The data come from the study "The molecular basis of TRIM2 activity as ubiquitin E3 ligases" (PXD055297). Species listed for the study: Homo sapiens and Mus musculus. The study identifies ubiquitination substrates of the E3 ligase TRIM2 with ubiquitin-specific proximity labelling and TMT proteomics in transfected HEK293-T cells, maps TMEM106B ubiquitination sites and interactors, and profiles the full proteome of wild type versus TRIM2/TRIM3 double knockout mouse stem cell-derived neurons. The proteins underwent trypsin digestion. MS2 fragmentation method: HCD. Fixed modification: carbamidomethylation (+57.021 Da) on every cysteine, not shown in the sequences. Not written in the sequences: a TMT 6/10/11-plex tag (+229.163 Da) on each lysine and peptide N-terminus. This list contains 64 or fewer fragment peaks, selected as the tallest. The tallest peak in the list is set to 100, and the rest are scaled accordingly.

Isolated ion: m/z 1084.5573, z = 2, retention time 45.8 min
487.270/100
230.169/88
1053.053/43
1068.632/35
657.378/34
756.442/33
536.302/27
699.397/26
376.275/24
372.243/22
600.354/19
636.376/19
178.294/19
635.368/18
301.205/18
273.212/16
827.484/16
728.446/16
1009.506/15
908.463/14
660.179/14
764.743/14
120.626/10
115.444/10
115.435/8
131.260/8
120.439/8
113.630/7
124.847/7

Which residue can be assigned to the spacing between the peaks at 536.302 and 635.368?
The peaks are 99.066 apart, matching valine (V) with residue mass 99.068.

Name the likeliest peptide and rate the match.
1. AADIGVAM(ox)GQTGTDVCK (0.99)

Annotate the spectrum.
{"230.169": "intact tag", "273.212": "a1", "301.205": "b1", "372.243": "b2", "376.275": "y1", "487.270": "b3", "536.302": "y2", "600.354": "b4", "635.368": "y3", "657.378": "b5", "728.446": "a6", "756.442": "b6", "827.484": "b7", "908.463": "y6", "1009.506": "y7"}

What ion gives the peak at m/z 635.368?
For m/z 635.368, the assignment is y3: the last 3 residues (VCK), charge 1+.

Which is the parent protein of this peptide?
Calcium-transporting ATPase type 2C member 1 (ATP2C1, P98194, Homo sapiens), residues 654 to 670; it is shared, with other genes numbering 1.

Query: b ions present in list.
b1, b2, b3, b4, b5, b6 and b7.

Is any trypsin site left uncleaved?
Missed cleavages: none.